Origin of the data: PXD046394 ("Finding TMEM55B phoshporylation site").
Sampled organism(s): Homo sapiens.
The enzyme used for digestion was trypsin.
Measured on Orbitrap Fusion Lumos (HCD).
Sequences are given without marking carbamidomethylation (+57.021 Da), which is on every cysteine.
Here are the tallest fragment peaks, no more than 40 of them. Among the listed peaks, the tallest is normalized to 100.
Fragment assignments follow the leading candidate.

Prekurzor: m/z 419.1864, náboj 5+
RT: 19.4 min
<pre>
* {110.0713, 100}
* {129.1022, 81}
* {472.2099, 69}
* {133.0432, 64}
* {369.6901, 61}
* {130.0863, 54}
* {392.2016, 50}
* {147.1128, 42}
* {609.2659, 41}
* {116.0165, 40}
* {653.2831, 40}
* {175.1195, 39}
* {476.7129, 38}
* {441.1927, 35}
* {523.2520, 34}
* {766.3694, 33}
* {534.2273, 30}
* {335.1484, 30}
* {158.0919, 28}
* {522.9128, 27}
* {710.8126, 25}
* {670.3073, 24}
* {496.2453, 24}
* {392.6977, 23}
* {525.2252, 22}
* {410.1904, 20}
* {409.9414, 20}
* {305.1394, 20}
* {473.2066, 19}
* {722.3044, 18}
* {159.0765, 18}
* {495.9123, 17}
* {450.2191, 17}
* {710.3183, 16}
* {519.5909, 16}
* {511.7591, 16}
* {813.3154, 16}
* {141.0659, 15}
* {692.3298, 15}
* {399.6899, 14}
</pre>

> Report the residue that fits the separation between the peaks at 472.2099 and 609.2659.
The two peaks differ by 137.0560; this matches histidine (H), residue mass 137.0589.

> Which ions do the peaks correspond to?
y1 +R (175.12) | y2 +C (335.15) | y3 +H (472.21) | y4 +H (609.27) | y4++ (305.14) | y5 +T (710.32) | y7++ +GN (441.19) | y8++ +A (476.71) | y9++ +D (534.23) | b6 (653.28) | b7 +L (766.37) | y1-NH3 (158.09) | y9-H2O++ (525.23) | H immonium (110.07) | C(cam) immonium (133.04)

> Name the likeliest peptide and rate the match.
LCQHGGLCVDAGNTHHCR (0.99)

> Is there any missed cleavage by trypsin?
No.

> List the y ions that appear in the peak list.
y1, y2, y3, y4, y5, y7, y8 and y9.